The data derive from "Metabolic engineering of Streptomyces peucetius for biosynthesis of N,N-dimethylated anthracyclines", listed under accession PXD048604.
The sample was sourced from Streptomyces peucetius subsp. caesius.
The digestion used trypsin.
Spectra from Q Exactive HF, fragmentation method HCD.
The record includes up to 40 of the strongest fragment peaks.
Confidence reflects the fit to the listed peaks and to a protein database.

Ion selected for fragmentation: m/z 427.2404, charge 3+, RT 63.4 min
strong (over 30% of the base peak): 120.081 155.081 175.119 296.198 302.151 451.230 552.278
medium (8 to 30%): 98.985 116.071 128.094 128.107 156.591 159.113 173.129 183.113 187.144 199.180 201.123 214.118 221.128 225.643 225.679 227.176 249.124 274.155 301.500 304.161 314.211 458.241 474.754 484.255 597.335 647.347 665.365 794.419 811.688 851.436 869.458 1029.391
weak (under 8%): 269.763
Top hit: VTIPGFLTFER, 99%
Modifications: none
Calculated mass: 1278.6972 Da
Precursor mass error: +1.7 ppm
Share of listed intensity explained: 74%
Fragment ions:
120.08 imm F
155.08 int. PG
173.13 a2
175.12 y1
183.11 b2-H2O
201.12 b2
221.13 int. TF-CO
249.12 int. TF
296.20 b3-H2O
302.15 int. PGF
304.16 y2
314.21 b3
451.23 y3
474.75 y8-H2O^2
552.28 y4
597.34 b6-H2O
647.35 y5-H2O
665.37 y5
794.42 y6-H2O
851.44 y7-H2O
869.46 y7